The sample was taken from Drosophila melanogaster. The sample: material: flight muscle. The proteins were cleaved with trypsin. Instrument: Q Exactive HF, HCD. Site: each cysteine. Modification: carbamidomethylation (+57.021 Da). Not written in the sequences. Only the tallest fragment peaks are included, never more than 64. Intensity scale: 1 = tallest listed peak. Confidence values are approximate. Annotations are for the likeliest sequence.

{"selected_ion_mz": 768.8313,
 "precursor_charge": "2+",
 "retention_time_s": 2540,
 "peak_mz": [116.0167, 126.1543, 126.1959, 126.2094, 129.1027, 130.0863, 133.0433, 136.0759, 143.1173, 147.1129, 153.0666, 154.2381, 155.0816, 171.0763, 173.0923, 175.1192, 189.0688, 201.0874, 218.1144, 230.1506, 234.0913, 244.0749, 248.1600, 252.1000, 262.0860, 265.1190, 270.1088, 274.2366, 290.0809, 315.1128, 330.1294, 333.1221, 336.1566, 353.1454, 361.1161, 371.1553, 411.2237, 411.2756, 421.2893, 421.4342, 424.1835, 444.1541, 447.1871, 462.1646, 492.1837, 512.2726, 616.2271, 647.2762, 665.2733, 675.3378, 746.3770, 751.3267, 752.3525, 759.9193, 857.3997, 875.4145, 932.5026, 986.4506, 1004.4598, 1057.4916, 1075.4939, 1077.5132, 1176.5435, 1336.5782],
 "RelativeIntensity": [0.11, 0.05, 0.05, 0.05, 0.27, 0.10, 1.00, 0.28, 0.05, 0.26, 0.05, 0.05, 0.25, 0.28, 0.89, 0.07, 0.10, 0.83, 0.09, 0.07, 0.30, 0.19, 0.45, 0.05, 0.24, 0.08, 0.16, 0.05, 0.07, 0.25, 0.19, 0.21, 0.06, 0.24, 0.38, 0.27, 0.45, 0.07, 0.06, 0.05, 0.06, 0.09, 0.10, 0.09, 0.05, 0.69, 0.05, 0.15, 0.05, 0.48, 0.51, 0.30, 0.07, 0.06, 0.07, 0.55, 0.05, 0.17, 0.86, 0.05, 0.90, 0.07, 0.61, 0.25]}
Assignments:
y1 +K 147.11
y2 +T 248.16
y3 +Y 411.22
y4 +T 512.27
y5 +Y 675.34
y6 +A 746.38
y7 +E 875.41
y8 +E 1004.46
y9 +A 1075.49
y10 +T 1176.54
y11 +C 1336.58
b2 +AE 201.09
b3 +C 361.12
b4 +T 462.16
y1-18 129.10
y1-17 130.09
y2-18 230.15
y7-18 857.40
y8-18 986.45
y9-18 1057.49
b4-18 444.15
a2 173.09
a3 333.12
int(CT-28) 234.09
int(CT-18) 244.07
int(CT) 262.09
int(YT) 265.12
int(EC) 290.08
int(AEE) 330.13
int(AYT) 336.16
immonium C(cam) 133.04
immonium Y 136.08
Best hit: AECTAEEAYTYTK
Probability: 0.99
Modified residues: only the fixed ones; Elemental formula: C65H97N15O26S; Monoisotopic mass: 1535.6450 Da; Explained intensity: 77%; Residues the ladder does not order: A1-E2